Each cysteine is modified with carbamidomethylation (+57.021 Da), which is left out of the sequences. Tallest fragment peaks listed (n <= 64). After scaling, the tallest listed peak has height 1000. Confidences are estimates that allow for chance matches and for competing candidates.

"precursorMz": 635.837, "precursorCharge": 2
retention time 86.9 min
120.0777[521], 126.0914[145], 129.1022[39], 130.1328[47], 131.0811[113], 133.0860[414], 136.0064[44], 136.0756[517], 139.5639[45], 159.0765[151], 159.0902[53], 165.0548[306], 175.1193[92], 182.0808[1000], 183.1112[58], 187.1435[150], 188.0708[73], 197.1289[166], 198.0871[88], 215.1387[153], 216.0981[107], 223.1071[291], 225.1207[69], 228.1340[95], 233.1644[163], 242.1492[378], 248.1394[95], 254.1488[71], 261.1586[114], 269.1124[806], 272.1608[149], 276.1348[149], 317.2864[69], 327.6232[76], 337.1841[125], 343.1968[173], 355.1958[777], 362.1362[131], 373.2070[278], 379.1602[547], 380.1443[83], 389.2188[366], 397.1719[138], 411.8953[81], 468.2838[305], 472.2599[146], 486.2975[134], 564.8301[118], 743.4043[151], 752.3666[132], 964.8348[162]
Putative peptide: SALTIQFIQSY
ID confidence: 0.99
Could also be: nothing close
Mods: none
Elemental formula: C59H91N13O18
Theoretical neutral mass: 1269.6605 Da
Explained intensity: 69%
Cleavages seen: 7 of 10
Measured neutral mass: 1269.659 Da
Peptide ends: one end was not made by the enzyme
Order taken from the database: S1-A2, Q6-I8
Peak assignments: 131.0811 -> a2 | 136.0756 -> immonium Y | 159.0765 -> b2 | 182.0808 -> y1 | 187.1435 -> internal LT-CO | 197.1289 -> internal LT-H2O | 198.0871 -> internal QS-H2O | 215.1387 -> internal LT | 216.0981 -> internal QS | 233.1644 -> internal FI-CO | 242.1492 -> internal IQ | 248.1394 -> internal QF-CO | 254.1488 -> b3-H2O | 261.1586 -> internal FI | 269.1124 -> y2 | 272.1608 -> b3 | 276.1348 -> internal QF | 343.1968 -> internal TIQ | 355.1958 -> b4-H2O | 373.2070 -> b4 | 379.1602 -> y3-H2O | 380.1443 -> y3-NH3 | 389.2188 -> internal IQF | 397.1719 -> y3 | 468.2838 -> b5-H2O | 486.2975 -> b5 | 743.4043 -> b7-H2O

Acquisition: The study covers Homo sapiens and Mus musculus. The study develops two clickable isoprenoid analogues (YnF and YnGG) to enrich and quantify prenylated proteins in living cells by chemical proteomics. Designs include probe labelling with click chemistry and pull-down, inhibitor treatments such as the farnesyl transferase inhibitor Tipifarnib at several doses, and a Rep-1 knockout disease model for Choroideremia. The protease here was trypsin. MS/MS acquired on Q Exactive.